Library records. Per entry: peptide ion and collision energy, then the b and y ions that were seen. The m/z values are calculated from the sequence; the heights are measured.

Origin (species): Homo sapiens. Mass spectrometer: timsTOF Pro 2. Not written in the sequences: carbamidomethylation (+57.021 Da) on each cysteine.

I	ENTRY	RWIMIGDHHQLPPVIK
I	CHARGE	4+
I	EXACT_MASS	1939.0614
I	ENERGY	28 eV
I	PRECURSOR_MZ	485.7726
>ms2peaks
260.197=21 = y2
343.188=30 = b2
456.272=69 = b3
456.318=27 = y4
466.290=48 = y8(2+)
534.819=34 = y9(2+)
553.371=78 = y5
573.785=45 = b9(2+)
587.312=58 = b4
620.844=47 = y11(2+)
637.814=100 = b10(2+)
666.455=16 = y6
677.385=53 = y12(2+)
694.356=31 = b11(2+)
742.883=31 = b12(2+)
742.906=31 = y13(2+)
757.418=14 = b6
794.513=21 = y7
872.445=28 = b7
931.572=30 = y8
1009.504=7 = b8

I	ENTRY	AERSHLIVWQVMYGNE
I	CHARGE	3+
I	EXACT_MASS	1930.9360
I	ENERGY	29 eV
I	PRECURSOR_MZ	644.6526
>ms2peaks
347.685=72 = b6(2+)
404.227=61 = b7(2+)
482.188=11 = y4
546.801=58 = b9(2+)
610.830=44 = b10(2+)
613.229=40 = y5
660.365=100 = b11(2+)
725.885=66 = b12(2+)
807.417=49 = b13(2+)
835.927=35 = b14(2+)
906.516=41 = b8
1220.653=29 = b10

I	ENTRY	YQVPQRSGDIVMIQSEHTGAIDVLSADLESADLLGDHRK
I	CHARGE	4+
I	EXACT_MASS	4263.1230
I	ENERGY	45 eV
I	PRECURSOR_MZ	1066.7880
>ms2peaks
612.321=73 = y5
622.325=100 = b11(2+)
677.360=74 = y12(2+)
772.410=45 = b6
838.489=25 = y7
984.983=35 = b17(2+)
1064.018=46 = b19(2+)
1069.558=23 = y20(2+)
1156.079=36 = b21(2+)
1217.122=52 = y23(2+)
1363.184=76 = b25(2+)
1374.683=46 = b12

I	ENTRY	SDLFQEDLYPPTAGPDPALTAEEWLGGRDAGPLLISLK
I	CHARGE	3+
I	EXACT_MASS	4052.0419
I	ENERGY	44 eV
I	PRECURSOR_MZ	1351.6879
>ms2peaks
460.313=12 = y4
573.397=25 = y5
591.277=25 = b5
591.864=47 = y11(2+)
720.320=31 = b6
798.467=37 = y15(2+)
835.347=13 = b7
911.592=18 = y9
927.510=9 = y17(2+)
948.431=58 = b8
1013.552=31 = y19(2+)
1111.494=100 = b9
1154.139=20 = y22(2+)
1208.547=12 = b10
1288.690=3 = y25(2+)
1324.208=30 = y26(2+)
1406.647=23 = b12
1423.258=11 = y28(2+)
1471.785=66 = y29(2+)
1477.685=41 = b13
1534.706=6 = b14
1553.316=13 = y30(2+)
1571.736=14 = b29(2+)

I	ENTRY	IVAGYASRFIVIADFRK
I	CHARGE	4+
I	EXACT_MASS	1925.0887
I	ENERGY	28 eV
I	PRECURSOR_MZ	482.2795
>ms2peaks
450.282=45 = y3
504.282=58 = b5
565.309=45 = y4
636.346=100 = y5
711.914=92 = y12(2+)
749.430=37 = y6
793.446=58 = y13(2+)
821.957=59 = y14(2+)
848.499=47 = y7
857.475=56 = y15(2+)
965.520=20 = b9

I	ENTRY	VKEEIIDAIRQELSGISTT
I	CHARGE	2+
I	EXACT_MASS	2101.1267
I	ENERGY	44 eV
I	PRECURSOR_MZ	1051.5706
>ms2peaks
478.251=73 = y5
565.283=75 = y6
678.367=100 = y7
712.424=41 = b6
807.409=23 = y8
827.451=35 = b7
898.488=67 = b8
1011.572=68 = b9
1091.569=39 = y10
1204.653=21 = y11
1275.690=47 = y12
1295.732=41 = b11
1390.717=14 = y13
1424.774=44 = b12
1503.801=8 = y14

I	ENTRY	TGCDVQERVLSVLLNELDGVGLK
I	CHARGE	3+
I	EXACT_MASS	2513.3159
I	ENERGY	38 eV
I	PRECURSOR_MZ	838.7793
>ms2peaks
317.218=33 = y3
416.287=6 = y4
434.134=28 = b4
473.308=6 = y5
473.706=38 = b8(2+)
523.240=24 = b9(2+)
533.202=20 = b5
579.782=31 = b10(2+)
585.840=23 = y11(2+)
588.335=21 = y6
623.298=100 = b11(2+)
635.374=29 = y12(2+)
661.261=20 = b6
672.832=24 = b12(2+)
701.419=16 = y7
729.375=23 = b13(2+)
785.917=33 = b14(2+)
830.462=16 = y8
842.938=16 = b15(2+)
863.017=26 = y16(2+)
907.459=13 = b16(2+)
944.505=52 = y9
946.405=16 = b8
991.568=18 = y18(2+)
1041.102=9 = y19(2+)
1045.473=10 = b9
1057.589=23 = y10
1098.615=16 = y20(2+)
1099.560=25 = b20(2+)
1128.070=8 = b21(2+)
1158.557=22 = b10
1170.673=19 = y11
1207.141=11 = y22(2+)
1245.589=25 = b11
1269.741=6 = y12
1344.658=16 = b12
1356.773=15 = y13
1457.742=8 = b13
1469.857=12 = y14

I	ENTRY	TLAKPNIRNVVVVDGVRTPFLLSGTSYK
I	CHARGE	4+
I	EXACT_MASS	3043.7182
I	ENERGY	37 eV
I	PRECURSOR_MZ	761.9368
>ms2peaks
215.139=69 = b2
310.176=79 = y2
498.256=66 = y4
555.277=51 = y5
556.803=85 = y10(2+)
603.870=88 = b11(2+)
642.309=32 = y6
653.404=93 = b12(2+)
702.938=96 = b13(2+)
755.393=46 = y7
760.451=82 = b14(2+)
763.422=79 = y14(2+)
820.936=87 = y15(2+)
868.477=35 = y8
870.470=59 = y16(2+)
920.004=100 = y17(2+)
967.071=64 = b18(2+)
969.538=57 = y18(2+)
1015.597=58 = b19(2+)
1154.145=45 = y21(2+)
1206.732=23 = b11

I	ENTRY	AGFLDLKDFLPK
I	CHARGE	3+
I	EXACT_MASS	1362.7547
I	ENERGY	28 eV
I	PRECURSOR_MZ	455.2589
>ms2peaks
244.166=100 = y2
504.263=43 = b9(2+)
544.821=65 = y9(2+)
619.345=37 = y5
646.866=71 = y11(2+)
747.440=71 = y6
860.451=42 = b8
860.524=14 = y7
975.551=60 = y8
1007.520=34 = b9
1088.635=28 = y9

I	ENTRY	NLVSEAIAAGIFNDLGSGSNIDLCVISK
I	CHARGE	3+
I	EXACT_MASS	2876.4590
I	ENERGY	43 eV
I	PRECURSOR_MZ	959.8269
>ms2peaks
327.203=63 = b3
347.229=58 = y3
446.297=46 = y4
574.803=42 = y10(2+)
606.328=38 = y5
614.314=58 = b6
646.829=41 = y12(2+)
675.340=39 = y13(2+)
719.412=39 = y6
727.398=84 = b7
731.882=70 = y14(2+)
798.436=15 = b8
834.439=100 = y7
846.417=56 = y16(2+)
869.473=96 = b9
919.951=12 = y17(2+)
926.494=44 = b10
947.523=40 = y8
976.493=31 = y18(2+)
1005.004=54 = y19(2+)
1039.578=27 = b11
1040.523=37 = y20(2+)
1061.566=46 = y9
1076.041=68 = y21(2+)
1132.583=25 = y22(2+)
1148.598=52 = y10
1186.647=41 = b12
1205.620=27 = y11
1276.139=32 = y25(2+)
1292.651=37 = y12
1349.673=53 = y13
1415.717=38 = b14
1462.757=32 = y14
1528.801=24 = b15
1577.784=25 = y15
1585.822=19 = b16